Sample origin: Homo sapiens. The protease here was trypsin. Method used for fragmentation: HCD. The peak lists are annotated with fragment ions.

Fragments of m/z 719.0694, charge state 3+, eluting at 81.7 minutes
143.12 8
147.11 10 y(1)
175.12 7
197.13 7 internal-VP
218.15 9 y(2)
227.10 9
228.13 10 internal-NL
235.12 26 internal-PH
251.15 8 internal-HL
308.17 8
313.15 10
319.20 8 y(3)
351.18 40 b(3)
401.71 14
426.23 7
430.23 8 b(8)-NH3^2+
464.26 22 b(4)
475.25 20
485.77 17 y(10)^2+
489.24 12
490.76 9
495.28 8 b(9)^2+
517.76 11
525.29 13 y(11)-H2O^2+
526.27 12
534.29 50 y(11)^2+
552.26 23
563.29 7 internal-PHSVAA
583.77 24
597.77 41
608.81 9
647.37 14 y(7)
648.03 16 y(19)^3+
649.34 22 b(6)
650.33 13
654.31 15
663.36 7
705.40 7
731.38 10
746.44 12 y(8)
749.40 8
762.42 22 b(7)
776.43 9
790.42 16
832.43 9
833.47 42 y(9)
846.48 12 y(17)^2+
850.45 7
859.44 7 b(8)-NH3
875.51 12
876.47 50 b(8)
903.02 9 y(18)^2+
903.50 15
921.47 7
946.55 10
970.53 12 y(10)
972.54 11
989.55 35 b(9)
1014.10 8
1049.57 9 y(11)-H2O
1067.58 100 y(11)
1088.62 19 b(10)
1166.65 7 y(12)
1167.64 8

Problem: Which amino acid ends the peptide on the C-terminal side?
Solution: Residue: lysine (K).

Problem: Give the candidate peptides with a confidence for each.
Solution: [Carbamyl]-AVHLANLNLVPHSVAASVTAK
Certainty: high, 99%